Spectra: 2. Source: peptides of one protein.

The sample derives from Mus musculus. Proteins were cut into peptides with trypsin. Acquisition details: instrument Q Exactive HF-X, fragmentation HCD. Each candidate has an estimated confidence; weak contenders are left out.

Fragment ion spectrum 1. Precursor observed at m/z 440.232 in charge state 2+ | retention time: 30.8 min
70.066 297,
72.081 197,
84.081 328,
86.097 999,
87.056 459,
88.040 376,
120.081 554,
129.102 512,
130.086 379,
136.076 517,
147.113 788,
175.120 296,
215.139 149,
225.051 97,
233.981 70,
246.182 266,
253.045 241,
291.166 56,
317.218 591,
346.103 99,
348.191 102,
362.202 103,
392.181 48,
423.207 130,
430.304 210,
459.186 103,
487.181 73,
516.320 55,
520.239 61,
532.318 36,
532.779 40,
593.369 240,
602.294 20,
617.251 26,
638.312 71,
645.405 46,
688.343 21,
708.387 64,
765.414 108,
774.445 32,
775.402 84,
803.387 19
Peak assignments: 147.113 y1, 246.182 y2, 317.218 y3, 430.304 y4, 593.369 y5, 708.387 y6, 765.414 y7, 129.102 y1-H2O, 130.086 y1-NH3, 617.251 b6-NH3, 87.056 a1, 348.191 internal YIA, 392.181 internal DYI, 72.081 imm(V), 84.081 imm(K-NH3), 86.097 imm(L/I), 88.040 imm(D), 136.076 imm(Y)
ID: NGDYIAVK
P(correct): 99%
Competing matches: none in contention

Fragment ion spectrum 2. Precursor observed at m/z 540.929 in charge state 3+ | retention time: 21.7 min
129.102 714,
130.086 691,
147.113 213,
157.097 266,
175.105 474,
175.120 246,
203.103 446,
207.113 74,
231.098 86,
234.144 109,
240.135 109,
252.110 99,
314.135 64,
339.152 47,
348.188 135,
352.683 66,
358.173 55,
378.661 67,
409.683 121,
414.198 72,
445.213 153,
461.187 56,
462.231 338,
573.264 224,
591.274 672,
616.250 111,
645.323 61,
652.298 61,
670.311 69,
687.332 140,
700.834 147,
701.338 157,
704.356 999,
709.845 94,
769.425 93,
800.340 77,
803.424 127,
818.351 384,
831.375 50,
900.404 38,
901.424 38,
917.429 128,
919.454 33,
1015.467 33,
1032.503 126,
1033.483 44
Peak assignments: 147.113 y1, 234.144 y2, 348.188 y3, 462.231 y4, 591.274 y5, 704.356 y6, 352.683 y6++, 803.424 y7, 1032.503 y9, 645.323 y11++, 709.845 y12++, 203.103 b2, 461.187 b4, 818.351 b7, 409.683 b7++, 917.429 b8, 129.102 y1-H2O, 130.086 y1-NH3, 573.264 y5-H2O, 687.332 y6-NH3, 901.424 y8-NH3, 1015.467 y9-NH3, 700.834 y12-H2O++, 701.338 y12-NH3++, 314.135 b3-H2O, 800.340 b7-H2O, 900.404 b8-NH3, 175.105 a2, 231.098 internal TE, 358.173 internal KND
ID: TTEEKNDVLENNSK
P(correct): 99%
Competing matches: none in contention

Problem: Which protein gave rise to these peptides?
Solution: M-phase phosphoprotein 8 (Mphosph8, Q3TYA6).

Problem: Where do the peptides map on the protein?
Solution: TTEEKNDVLENNSK (453-466), NGDYIAVK (574-581).

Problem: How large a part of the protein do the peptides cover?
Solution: Coverage = 22/858 residues = 3%.